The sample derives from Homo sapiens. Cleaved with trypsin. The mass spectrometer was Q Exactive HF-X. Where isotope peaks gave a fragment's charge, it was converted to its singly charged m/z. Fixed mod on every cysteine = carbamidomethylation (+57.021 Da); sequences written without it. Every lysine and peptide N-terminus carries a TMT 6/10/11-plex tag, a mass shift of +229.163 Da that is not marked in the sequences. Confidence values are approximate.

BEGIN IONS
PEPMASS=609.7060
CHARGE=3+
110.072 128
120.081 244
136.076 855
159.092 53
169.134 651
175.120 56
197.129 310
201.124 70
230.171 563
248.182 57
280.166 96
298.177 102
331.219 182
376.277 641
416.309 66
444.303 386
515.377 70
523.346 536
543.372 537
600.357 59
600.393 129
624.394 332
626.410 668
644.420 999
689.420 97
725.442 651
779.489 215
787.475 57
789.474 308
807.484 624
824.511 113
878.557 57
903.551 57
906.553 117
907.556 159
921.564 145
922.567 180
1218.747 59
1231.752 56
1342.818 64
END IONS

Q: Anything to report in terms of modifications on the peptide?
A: No, there is none to report.

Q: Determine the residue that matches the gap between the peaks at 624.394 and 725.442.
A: A difference of 101.048 is observed; it matches threonine (T), residue mass 101.048.

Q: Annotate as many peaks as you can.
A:
376.277,y1
523.346,y2
624.394,y3
725.442,y4
824.511,y5
921.564,y6
331.219,b1
444.303,b2
543.372,b3
644.420,b4
807.484,b5
906.553,b6
903.551,y6-H2O
626.410,b4-H2O
789.474,b5-H2O
416.309,a2
515.377,a3
779.489,a5
878.557,a6
169.134,internal VP-CO
197.129,internal VP
201.124,internal VT
280.166,internal PVT-H2O
298.177,internal PVT
120.081,imm(F)
136.076,imm(Y)
230.171,tag ion

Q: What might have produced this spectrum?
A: TLVTYVPVTTFK (very strong, 99%)

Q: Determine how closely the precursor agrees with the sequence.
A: Calculation gives m/z 609.7059, hence an error of +0.1 ppm.

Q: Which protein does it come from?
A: Large ribosomal subunit protein eL31 (RPL31, P62899), residues 104 to 115.